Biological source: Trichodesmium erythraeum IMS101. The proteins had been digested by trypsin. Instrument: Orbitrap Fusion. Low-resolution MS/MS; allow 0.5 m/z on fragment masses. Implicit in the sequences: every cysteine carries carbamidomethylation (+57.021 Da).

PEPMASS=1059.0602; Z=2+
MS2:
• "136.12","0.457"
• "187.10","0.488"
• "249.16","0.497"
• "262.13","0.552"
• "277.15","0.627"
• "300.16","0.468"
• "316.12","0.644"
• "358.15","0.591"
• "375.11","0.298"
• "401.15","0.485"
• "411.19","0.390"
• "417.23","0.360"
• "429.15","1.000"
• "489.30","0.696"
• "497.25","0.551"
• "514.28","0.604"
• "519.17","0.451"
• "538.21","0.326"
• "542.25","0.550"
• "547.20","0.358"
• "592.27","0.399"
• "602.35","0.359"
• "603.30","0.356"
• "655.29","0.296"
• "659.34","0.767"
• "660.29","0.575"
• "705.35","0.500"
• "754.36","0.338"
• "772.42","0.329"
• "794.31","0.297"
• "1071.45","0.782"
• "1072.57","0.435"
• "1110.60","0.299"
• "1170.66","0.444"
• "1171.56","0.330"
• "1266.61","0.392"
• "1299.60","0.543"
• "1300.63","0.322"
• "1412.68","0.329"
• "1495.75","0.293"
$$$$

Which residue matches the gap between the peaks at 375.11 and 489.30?
Here the gap is 114.19, a match for asparagine (N) with its residue mass of 114.04.

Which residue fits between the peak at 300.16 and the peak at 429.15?
It works out to 128.99, which fits glutamate (E) (residue mass 129.04).

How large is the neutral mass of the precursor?
2116.106 Da, i.e. (m/z − 1.00728) × 2.

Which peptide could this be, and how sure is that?
LGEELYLEVANNLGLNIDK
Conf.: 0.99

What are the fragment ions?
262.13	y(2)
375.11	y(3)
489.30	y(4)
602.35	y(5)
659.34	y(6)
772.42	y(7)
1071.45	y(10)
1170.66	y(11)
1299.60	y(12)
1412.68	y(13)
300.16	b(3)
429.15	b(4)
542.25	b(5)
705.35	b(6)
411.19	b(4)-H2O
401.15	a(4)
514.28	a(5)
136.12	imm. Y
1072.57	y(10)+i
1171.56	y(11)+i
1300.63	y(12)+i

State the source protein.
DSBA oxidoreductase (Tery_2607, Q111M2), residues 174 to 192.

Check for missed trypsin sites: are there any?
No.

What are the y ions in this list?
y2, y3, y4, y5, y6, y7, y10, y11, y12 and y13.

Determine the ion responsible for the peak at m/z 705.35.
m/z 705.35 is due to b(6), that is, the first 6 residues (LGEELY), charge 1+.